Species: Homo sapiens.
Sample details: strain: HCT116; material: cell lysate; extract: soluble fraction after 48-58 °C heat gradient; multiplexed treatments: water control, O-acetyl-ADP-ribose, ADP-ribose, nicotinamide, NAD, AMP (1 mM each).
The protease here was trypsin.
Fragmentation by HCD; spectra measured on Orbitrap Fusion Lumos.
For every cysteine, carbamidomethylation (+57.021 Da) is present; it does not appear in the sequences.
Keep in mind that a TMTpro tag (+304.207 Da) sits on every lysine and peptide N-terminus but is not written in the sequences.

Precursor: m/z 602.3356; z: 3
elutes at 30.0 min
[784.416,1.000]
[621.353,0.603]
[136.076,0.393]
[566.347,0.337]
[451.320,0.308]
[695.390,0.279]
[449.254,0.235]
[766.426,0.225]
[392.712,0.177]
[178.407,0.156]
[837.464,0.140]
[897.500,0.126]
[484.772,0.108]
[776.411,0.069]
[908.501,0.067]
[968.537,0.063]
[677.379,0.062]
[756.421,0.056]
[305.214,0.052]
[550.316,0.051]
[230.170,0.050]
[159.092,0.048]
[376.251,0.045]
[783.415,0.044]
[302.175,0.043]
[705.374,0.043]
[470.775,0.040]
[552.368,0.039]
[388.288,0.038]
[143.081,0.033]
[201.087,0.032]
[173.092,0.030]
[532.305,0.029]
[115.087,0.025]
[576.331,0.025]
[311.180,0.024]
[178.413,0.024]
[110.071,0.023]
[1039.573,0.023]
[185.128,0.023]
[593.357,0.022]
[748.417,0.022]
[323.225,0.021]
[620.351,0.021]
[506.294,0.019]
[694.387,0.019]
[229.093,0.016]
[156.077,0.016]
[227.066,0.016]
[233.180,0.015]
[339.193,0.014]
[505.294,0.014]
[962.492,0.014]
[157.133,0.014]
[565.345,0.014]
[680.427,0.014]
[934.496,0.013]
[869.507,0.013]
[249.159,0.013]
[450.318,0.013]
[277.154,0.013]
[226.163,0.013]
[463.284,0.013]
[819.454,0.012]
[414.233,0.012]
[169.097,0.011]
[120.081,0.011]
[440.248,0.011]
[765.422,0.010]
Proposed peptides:
- ASSAYLAAAEDK	0.99
PTMs: only the fixed ones
Calculated monoisotopic mass: 1803.9864 Da
Error: -0.8 ppm
Share of listed intensity explained: 74%
Bond coverage: 11 of 11
Protein match: TBC1 domain family member 2A (TBC1D2, Q9BYX2)
Protein's organism: Homo sapiens
Observed mass: 1803.985 Da
Residues whose order the peaks leave open: none
Peak assignments: {"784.416": "b_5", "621.353": "b_4", "136.076": "imm(Y)", "566.347": "y_2", "451.320": "y_1", "695.390": "y_3", "766.426": "y_4", "837.464": "y_5", "897.500": "b_6", "908.501": "y_6", "968.537": "b_7", "677.379": "y_3-H2O", "756.421": "a_5", "305.214": "whole tag", "550.316": "b_3", "376.251": "b_1", "143.081": "AA internal", "201.087": "AE internal", "173.092": "AE-CO internal", "532.305": "b_3-H2O", "115.087": "AA-CO internal", "1039.573": "b_8", "185.128": "LA internal", "593.357": "a_4", "748.417": "y_4-H2O", "339.193": "y_3-H2O^2+", "157.133": "LA-CO internal", "869.507": "a_6", "249.159": "YL-CO internal", "277.154": "YL internal", "226.163": "y_1^2+", "463.284": "b_2", "819.454": "y_5-H2O"}